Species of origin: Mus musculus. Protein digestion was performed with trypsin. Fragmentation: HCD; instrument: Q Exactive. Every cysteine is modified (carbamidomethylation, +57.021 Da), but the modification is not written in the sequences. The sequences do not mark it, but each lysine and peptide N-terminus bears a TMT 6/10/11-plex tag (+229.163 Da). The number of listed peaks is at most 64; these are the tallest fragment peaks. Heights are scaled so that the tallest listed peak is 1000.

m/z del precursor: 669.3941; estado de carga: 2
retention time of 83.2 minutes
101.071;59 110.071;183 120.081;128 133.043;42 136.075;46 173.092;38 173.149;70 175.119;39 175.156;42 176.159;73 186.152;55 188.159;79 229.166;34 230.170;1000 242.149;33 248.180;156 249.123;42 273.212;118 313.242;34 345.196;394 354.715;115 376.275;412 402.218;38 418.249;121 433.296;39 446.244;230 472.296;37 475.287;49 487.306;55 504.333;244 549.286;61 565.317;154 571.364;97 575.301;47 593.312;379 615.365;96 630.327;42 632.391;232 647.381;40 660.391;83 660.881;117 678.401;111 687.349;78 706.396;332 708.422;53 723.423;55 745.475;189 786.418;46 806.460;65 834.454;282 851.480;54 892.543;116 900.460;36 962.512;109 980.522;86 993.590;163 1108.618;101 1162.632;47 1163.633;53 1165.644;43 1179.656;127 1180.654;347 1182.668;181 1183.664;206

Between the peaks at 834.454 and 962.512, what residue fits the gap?
The gap is 128.058, which matches glutamine (Q), residue mass 128.059.

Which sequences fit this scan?
DTFLQQK
Probability: 99%

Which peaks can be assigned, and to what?
  376.275 y1 +K
  504.333 y2 +Q
  632.391 y3 +Q
  745.475 y4 +L
  892.543 y5 +F
  993.590 y6 +T
  345.196 b1 +D
  446.244 b2 +T
  593.312 b3 +F
  706.396 b4 +L
  834.454 b5 +Q
  962.512 b6 +Q
  487.306 y2-NH3
  615.365 y3-NH3
  575.301 b3-H2O
  418.249 a2
  565.317 a3
  678.401 a4
  806.460 a5
  660.391 p-H2O(2+)
  660.881 p-NH3(2+)
  242.149 internal-LQ
  249.123 internal-TF
  101.071 immonium Q
  120.081 immonium F
  230.170 tag ion

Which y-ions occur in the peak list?
y1, y2, y3, y4, y5 and y6.

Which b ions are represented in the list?
b1, b2, b3, b4, b5 and b6.

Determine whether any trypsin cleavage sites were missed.
Missed cleavages: none.

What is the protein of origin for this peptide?
WASH complex subunit 4 (Washc4, Q3UMB9), residues 388 to 394.